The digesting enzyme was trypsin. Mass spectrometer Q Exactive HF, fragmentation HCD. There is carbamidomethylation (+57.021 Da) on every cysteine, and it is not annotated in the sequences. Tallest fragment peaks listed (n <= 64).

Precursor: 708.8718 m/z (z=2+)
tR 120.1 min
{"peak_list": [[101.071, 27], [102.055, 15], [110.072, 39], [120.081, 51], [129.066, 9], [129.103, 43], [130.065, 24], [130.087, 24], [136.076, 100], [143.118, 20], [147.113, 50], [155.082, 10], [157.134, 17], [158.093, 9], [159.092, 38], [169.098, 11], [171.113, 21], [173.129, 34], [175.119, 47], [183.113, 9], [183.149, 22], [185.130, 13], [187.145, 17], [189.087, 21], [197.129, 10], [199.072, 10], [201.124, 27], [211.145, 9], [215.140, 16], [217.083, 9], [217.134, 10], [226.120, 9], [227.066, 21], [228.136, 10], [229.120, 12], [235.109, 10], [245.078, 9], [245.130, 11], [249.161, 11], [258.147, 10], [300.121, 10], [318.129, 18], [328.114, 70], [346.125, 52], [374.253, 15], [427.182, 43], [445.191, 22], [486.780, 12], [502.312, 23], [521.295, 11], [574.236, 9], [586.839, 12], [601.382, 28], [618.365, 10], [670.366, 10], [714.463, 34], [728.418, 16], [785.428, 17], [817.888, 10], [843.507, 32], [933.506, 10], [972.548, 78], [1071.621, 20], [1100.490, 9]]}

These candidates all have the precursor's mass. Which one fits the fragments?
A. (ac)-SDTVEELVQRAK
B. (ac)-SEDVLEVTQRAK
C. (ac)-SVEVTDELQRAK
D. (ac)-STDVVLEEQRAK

(ac)-SDTVEELVQRAK, listed as A.

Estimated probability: 99%
Peak annotations: 147.11 y1; 374.25 y3; 502.31 y4; 601.38 y5; 714.46 y6; 843.51 y7; 972.55 y8; 486.78 y8++; 1071.62 y9; 586.84 y10++; 245.08 b2; 346.13 b3; 445.19 b4; 574.24 b5; 129.10 y1-H2O; 130.09 y1-NH3; 201.12 y2-NH3; 227.07 b2-H2O; 328.11 b3-H2O; 427.18 b4-H2O; 102.06 a1; 217.08 a2; 318.13 a3; 228.14 internal-VQ; 229.12 internal-VE; 101.07 Imm-Q